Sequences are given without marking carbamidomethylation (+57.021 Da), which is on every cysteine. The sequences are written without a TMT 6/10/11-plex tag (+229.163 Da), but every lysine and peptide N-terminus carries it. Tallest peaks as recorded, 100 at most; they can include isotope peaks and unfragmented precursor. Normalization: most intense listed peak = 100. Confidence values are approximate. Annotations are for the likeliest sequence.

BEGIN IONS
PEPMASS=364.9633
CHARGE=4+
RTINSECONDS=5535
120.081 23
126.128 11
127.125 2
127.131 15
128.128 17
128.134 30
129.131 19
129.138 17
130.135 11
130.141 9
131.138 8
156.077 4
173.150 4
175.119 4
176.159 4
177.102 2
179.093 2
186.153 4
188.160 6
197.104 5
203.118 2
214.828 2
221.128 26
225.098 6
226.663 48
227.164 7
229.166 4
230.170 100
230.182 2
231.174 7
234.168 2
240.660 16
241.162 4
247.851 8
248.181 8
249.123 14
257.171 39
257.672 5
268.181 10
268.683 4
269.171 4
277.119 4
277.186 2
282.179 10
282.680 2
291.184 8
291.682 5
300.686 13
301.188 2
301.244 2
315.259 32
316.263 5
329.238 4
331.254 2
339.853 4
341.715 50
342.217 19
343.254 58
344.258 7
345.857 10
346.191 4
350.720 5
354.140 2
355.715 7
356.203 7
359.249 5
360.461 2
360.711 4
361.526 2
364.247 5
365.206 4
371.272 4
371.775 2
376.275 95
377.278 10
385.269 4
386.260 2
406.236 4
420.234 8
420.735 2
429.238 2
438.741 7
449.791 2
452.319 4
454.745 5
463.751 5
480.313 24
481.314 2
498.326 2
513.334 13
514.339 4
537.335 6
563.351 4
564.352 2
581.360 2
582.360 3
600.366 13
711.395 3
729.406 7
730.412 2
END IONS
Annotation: 376.275 is y1, 513.334 is y2, 257.171 is y2++, 600.366 is y3, 300.686 is y3++, 729.406 is y4, 438.741 is y5++, 343.254 is b1, 480.313 is b2, 240.660 is b2++, 581.360 is b3, 291.184 is b3++, 429.238 is b5++, 359.249 is y1-NH3, 582.360 is y3-H2O, 291.682 is y3-H2O++, 711.395 is y4-H2O, 356.203 is y4-H2O++, 563.351 is b3-H2O, 282.179 is b3-H2O++, 355.715 is b4-H2O++, 420.234 is b5-H2O++, 463.751 is b6-H2O++, 315.259 is a1, 452.319 is a2, 360.461 is precursor-H2O++++, 197.104 is internal SH-CO, 221.128 is internal TF-CO, 225.098 is internal SH, 249.123 is internal TF, 277.119 is internal FE, 354.140 is internal ESH, 120.081 is imm(F), 230.170 is whole tag, 126.128 is reporter, 127.125 is reporter, 127.131 is reporter, 128.128 is reporter, 128.134 is reporter, 129.131 is reporter, 129.138 is reporter, 130.135 is reporter, 130.141 is reporter, 131.138 is reporter, 231.174 is whole tag iso1, 241.162 is b2++ iso1, 257.672 is y2++ iso1, 282.680 is b3-H2O++ iso1, 301.188 is y3++ iso1, 316.263 is a1 iso1, 344.258 is b1 iso1, 377.278 is y1 iso1, 420.735 is b5-H2O++ iso1, 481.314 is b2 iso1, 514.339 is y2 iso1, 564.352 is b3-H2O iso1, 730.412 is y4 iso1
ID: LHTFESHK (0.99)
PTMs: only the fixed ones
Formula: C61[13C]8H107N15[15N]2O17
Bond coverage: 7 of 7
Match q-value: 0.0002
From protein: Histone-binding protein RBBP7 (RBBP7, Q16576)
Organism: Homo sapiens
Precursor neutral mass: 1455.824 Da
Order not fixed by the main ion series: none

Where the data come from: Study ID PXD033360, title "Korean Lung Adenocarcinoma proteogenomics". Source organism: Homo sapiens. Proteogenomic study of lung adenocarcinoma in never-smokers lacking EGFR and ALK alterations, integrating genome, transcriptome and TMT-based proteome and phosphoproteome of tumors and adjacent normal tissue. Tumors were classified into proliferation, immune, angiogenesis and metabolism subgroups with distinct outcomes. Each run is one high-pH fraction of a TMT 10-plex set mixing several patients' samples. Sample conditions: material: lung tissue; clinical group: never-smoker lung adenocarcinoma without EGFR or ALK alteration; extract: tryptic peptides, high-pH reversed-phase fraction, global proteome; fraction: 10. Proteolysis was carried out with trypsin. Instrument and fragmentation method: Q Exactive, HCD.